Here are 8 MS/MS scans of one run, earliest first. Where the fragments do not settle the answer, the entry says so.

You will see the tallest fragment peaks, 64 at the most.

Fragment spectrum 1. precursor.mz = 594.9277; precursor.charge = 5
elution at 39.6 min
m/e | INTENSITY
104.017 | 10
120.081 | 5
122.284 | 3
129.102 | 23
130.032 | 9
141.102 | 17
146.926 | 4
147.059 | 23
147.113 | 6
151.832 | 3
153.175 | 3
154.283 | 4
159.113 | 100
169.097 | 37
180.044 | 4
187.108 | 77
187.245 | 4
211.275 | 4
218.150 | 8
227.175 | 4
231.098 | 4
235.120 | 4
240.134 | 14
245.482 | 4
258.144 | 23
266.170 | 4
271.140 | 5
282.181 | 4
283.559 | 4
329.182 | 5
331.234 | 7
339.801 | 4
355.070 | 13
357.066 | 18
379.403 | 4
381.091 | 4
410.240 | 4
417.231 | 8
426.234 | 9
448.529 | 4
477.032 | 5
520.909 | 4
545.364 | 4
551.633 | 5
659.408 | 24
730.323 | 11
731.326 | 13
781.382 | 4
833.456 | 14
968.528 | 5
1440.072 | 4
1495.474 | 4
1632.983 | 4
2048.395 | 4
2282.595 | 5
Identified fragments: y1 (147.113), y2 (218.150), y3 (331.234), y5 (545.364), y7 (659.408), y8 (833.456), y8++ (417.231), b2 (187.108), b3 (258.144), b5 (426.234), y1-H2O (129.102), b2-H2O (169.097), b3-H2O (240.134), a2 (159.113), internal LI (227.175), internal ET (231.098), internal PH (235.120), internal NGV (271.140), internal PAL (282.181), internal GGTL (329.182), internal PALGA (410.240)
Leading candidate: SVAPALGAGNGVVLKPHEETPIC[+71.0371]GGTLIAK, high

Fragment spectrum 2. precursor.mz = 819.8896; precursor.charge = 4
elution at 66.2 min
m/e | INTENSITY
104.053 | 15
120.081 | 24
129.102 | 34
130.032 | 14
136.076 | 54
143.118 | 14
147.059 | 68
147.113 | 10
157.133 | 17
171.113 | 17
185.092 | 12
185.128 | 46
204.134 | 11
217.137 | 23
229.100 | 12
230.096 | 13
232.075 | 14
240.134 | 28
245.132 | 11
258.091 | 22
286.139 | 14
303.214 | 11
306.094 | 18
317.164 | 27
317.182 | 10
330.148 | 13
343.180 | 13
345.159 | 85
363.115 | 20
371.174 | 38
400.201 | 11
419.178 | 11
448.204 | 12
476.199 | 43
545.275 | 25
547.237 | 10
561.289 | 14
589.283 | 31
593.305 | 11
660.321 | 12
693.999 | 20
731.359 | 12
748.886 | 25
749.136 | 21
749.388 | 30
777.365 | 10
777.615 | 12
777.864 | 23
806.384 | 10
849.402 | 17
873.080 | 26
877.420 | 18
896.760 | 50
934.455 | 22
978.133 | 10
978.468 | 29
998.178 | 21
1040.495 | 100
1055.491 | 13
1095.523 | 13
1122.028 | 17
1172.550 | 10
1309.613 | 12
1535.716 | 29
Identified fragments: y1 (147.113), y2 (303.214), y6 (806.384), y7 (877.420), y9 (1095.523), y11 (1309.613), y13 (1535.716), y18++ (1040.495), y18+++ (693.999), y19++ (1122.028), y20++ (1172.550), y22+++ (849.402), y23+++ (873.080), y24+++ (896.760), y25+++ (934.455), y26+++ (978.133), y27++++ (777.365), b2 (171.113), b3 (345.159), b4 (476.199), b5 (589.283), b6 (660.321), b7 (731.359), y1-H2O (129.102), a2 (143.118), a3 (317.164), a4 (448.204), a5 (561.289), internal IA-CO (157.133), internal IA (185.128), internal MI-CO (217.137), internal PM (229.100), internal GC[+71.0371] (232.075), internal MI (245.132), internal C[+71.0371]M (306.094), internal TSK (317.182), internal PMT (330.148), internal GC[+71.0371]M (363.115), internal C[+71.0371]MI (419.178), internal PMTSK (545.275), M immonium (104.053), F immonium (120.081), Y immonium (136.076), y27++++ iso1 (777.615), y27++++ iso2 (777.864), y26+++ iso1 (978.468)
Leading candidate: IGC[+71.0371]MIAATTTYPMTSKPEDVFAAMENERK, high

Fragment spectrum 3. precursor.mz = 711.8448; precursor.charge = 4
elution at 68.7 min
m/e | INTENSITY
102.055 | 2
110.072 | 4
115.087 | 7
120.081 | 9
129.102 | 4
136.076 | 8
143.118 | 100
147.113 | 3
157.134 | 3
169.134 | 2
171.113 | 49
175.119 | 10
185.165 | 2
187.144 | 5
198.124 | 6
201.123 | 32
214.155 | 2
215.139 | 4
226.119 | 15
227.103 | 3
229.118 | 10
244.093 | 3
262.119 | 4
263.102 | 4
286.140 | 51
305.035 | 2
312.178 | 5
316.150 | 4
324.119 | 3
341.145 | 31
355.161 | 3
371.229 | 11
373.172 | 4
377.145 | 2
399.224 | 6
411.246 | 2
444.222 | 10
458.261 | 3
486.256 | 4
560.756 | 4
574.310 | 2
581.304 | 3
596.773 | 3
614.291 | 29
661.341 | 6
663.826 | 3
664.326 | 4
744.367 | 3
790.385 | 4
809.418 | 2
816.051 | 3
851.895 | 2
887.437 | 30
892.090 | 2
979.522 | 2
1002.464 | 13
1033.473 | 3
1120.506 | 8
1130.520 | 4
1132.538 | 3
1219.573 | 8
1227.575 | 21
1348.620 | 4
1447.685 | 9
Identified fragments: y1 (175.119), y2 (312.178), y3 (411.246), y4 (574.310), y5 (661.341), y6 (790.385), y7 (887.437), y7++ (444.222), y8 (1002.464), y9 (1130.520), y10 (1227.575), y10++ (614.291), y11++ (663.826), y14++ (851.895), y21+++ (816.051), y23+++ (892.090), b2 (171.113), b3 (286.140), b4 (399.224), b5 (486.256), b10 (979.522), a2 (143.118), a4 (371.229), a5 (458.261), internal PQ-CO (198.124), internal IS (201.123), internal PQ (226.119), internal PE (227.103), internal LD (229.118), internal QD (244.093), internal NF (262.119), internal FD (263.102), internal DIS (316.150), internal PQD (341.145), internal DISG (373.172), internal NFD (377.145), E immonium (102.055), H immonium (110.072), F immonium (120.081), Y immonium (136.076), y11++ iso1 (664.326)
Leading candidate: GLDISGVTHVYNFDVPQDPESYVHR, very high

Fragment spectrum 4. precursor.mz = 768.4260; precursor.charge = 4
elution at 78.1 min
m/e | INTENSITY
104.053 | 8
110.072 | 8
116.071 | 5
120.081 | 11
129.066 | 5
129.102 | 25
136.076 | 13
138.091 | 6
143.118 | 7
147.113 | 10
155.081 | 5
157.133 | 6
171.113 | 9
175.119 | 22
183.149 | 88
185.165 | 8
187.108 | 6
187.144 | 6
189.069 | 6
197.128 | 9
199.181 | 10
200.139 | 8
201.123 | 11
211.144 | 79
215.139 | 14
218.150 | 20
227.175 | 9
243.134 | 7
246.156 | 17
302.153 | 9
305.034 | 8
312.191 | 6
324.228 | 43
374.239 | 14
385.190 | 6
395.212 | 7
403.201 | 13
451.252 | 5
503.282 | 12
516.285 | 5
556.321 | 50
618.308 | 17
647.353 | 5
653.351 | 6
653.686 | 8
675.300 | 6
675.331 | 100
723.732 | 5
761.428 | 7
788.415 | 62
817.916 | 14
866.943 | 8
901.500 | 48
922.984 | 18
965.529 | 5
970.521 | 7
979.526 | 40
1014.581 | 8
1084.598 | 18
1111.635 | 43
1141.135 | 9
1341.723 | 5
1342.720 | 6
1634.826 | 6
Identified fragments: y1 (147.113), y2 (218.150), y4 (374.239), y5 (503.282), y6 (618.308), y7 (675.331), y8 (788.415), y9 (901.500), y9++ (451.252), y10 (1014.581), y11 (1111.635), y11++ (556.321), y1-H2O (129.102), y2-H2O (200.139), y2-NH3 (201.123), b2-CH4SO (155.081), internal TPI (312.191), internal PIL (324.228), M immonium (104.053)
Leading candidate: AM(ox)LVKM(ox)GLTLTESQTPILPILIGDEGVAK, high

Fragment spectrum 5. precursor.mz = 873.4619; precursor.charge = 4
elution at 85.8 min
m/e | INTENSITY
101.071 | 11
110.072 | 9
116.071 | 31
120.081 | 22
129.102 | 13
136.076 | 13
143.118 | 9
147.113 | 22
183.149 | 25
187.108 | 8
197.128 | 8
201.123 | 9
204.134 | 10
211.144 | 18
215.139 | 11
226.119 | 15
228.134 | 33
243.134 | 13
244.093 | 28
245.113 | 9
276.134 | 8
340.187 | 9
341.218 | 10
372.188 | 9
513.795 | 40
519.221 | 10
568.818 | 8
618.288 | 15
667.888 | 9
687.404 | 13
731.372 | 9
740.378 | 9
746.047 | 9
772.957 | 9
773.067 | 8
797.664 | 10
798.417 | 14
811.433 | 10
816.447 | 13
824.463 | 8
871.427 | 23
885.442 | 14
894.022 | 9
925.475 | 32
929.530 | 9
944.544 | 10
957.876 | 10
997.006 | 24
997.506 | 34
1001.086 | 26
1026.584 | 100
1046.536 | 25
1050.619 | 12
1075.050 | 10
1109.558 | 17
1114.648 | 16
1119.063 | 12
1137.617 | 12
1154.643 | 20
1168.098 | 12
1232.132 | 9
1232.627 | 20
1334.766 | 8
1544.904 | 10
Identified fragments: y1 (147.113), y7 (687.404), y8 (816.447), y9 (929.530), y10 (1026.584), y10++ (513.795), y11 (1154.643), y21++ (1119.063), b8 (824.463), y1-H2O (129.102), y11-NH3 (1137.617), y11-H2O++ (568.818), internal PIE (340.187), internal GSVQ (372.188), Q immonium (101.071), H immonium (110.072)
Leading candidate: AAIRPDTVLVSMM(ox)HVNNEVGSVQPIEAAGEVLK, low; alternatively AAIRPDTVLVSM(ox)MHVNNEVGSVQPIEAAGEVLK, very low
The site of the modification is ambiguous.

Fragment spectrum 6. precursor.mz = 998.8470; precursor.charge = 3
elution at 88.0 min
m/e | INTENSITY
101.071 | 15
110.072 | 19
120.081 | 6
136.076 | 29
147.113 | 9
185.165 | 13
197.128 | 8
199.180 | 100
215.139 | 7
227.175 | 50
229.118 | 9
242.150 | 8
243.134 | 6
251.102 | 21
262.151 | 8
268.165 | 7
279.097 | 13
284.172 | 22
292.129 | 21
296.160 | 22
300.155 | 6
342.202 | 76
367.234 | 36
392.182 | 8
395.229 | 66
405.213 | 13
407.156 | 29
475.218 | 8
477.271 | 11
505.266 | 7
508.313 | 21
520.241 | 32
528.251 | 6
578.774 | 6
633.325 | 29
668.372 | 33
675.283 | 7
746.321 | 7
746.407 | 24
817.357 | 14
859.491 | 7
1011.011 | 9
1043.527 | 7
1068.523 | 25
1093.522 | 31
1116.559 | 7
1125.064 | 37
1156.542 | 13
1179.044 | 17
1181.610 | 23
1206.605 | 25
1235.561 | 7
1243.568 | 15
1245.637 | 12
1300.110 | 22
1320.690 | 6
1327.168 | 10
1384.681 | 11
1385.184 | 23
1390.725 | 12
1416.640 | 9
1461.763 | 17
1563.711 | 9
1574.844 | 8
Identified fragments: y1 (147.113), y2 (284.172), y6 (668.372), y10 (1093.522), y11 (1206.605), y13 (1390.725), y14 (1461.763), y15 (1574.844), y19++ (1011.011), y20++ (1068.523), y21++ (1125.064), y22++ (1181.610), y23++ (1245.637), y24++ (1327.168), y25++ (1384.681), b2 (227.175), b3 (342.202), b4 (505.266), b5 (633.325), b6 (746.407), b7 (859.491), y21-NH3++ (1116.559), a2 (199.180), a4 (477.271), internal EL-CO (215.139), internal ID (229.118), internal QL (242.150), internal EL (243.134), internal DY-CO (251.102), internal DY (279.097), internal YQ (292.129), internal IDY (392.182), internal YQL (405.213), internal DYQ (407.156), internal IDYQ (520.241), Q immonium (101.071), H immonium (110.072), Y immonium (136.076), y25++ iso1 (1385.184)
Leading candidate: LIDYQLIDSTEELAAILGC[+71.0371]GHPSSIHK, high

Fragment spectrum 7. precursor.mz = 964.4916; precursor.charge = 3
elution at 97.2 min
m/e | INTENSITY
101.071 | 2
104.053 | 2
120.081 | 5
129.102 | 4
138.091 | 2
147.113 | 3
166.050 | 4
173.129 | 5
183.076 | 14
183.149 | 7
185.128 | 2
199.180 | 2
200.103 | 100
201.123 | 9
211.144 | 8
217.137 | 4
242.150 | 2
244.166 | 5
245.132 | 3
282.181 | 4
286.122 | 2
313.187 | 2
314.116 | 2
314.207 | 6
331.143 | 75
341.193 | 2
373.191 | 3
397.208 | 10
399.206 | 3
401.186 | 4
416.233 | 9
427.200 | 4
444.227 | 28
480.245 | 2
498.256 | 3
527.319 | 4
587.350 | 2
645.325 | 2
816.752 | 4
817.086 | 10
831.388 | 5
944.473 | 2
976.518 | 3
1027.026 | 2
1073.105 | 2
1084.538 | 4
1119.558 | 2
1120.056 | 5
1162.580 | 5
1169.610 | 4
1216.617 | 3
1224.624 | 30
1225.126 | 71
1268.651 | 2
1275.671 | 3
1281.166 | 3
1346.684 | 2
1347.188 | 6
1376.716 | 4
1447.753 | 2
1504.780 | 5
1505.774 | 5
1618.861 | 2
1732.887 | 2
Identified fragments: y1 (147.113), y2 (244.166), y5 (587.350), y8 (976.518), y10 (1162.580), y11 (1275.671), y12 (1376.716), y13 (1447.753), y14 (1504.780), y16 (1732.887), y21++ (1119.558), y23++ (1224.624), y24++ (1281.166), y25++ (1346.684), b2 (200.103), b3 (331.143), b4 (444.227), y1-H2O (129.102), b2-NH3 (183.076), b3-NH3 (314.116), b4-NH3 (427.200), a4 (416.233), internal LP-CO (183.149), internal LA (185.128), internal LP (211.144), internal ML-CO (217.137), internal IGA (242.150), internal ML (245.132), internal PLA (282.181), internal QML (373.191), internal PLAD (397.208), internal PLADT (498.256), internal PLADTF (645.325), Q immonium (101.071), M immonium (104.053), F immonium (120.081), y21++ iso1 (1120.056), y23++ iso1 (1225.126), y25++ iso1 (1347.188), y14 iso1 (1505.774)
Leading candidate: AQMLPLADTFADIGATIADNFQTNKPK, very high

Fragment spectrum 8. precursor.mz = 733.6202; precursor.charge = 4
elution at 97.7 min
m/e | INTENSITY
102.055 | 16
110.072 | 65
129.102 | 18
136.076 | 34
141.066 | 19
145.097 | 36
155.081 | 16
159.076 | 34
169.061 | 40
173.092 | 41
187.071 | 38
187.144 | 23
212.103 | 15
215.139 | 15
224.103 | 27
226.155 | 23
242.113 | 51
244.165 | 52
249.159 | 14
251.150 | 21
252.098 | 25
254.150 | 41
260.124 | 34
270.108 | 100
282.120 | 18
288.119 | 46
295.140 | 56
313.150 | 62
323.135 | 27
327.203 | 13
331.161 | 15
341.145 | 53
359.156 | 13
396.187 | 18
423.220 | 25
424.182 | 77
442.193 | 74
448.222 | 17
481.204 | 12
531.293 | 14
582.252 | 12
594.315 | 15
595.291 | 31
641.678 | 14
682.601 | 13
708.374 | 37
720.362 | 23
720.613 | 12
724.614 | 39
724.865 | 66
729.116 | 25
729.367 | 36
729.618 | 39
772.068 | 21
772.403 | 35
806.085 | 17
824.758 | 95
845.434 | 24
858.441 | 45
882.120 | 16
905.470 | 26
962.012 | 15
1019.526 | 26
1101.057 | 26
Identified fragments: y2 (244.165), y4 (448.222), y5 (595.291), y6 (708.374), y7 (845.434), y7++ (423.220), y10++ (594.315), y16++ (905.470), y17++ (962.012), y17+++ (641.678), y18++ (1019.526), y19++ (1101.057), y20+++ (772.068), y22+++ (824.758), y23+++ (858.441), y24+++ (882.120), b2 (187.071), b3 (288.119), b4 (359.156), y1-H2O (129.102), y2-H2O (226.155), y3-CH4SO (327.203), y5-CH4SO (531.293), b2-H2O (169.061), b3-H2O (270.108), b4-H2O (341.145), b5-H2O (442.193), a1 (102.055), a2 (159.076), a3 (260.124), a4 (331.161), parent-H2O++++ (729.116), parent-NH3++++ (729.367), internal TA-CO (145.097), internal TA-H2O (155.081), internal TA (173.092), internal TL-CO (187.144), internal TL (215.139), internal HI (251.150), internal GSH (282.120), H immonium (110.072), Y immonium (136.076), parent-NH3++++ iso1 (729.618), y20+++ iso1 (772.403)
Leading candidate: EGTATGTLYDLGSHIIDQTLHLFGM(ox)PK, very high

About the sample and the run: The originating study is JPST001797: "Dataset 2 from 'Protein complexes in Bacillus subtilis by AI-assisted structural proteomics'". In terms of species, the sample is from Bacillus subtilis subsp. subtilis str. 168. Sample details: strain: 168; material: cell debris (insoluble fraction); treatment: in-cell crosslinking with DSSO; fraction: SCX 7, SEC 7. Protease for the digest: trypsin. Instrument used: Q Exactive HF.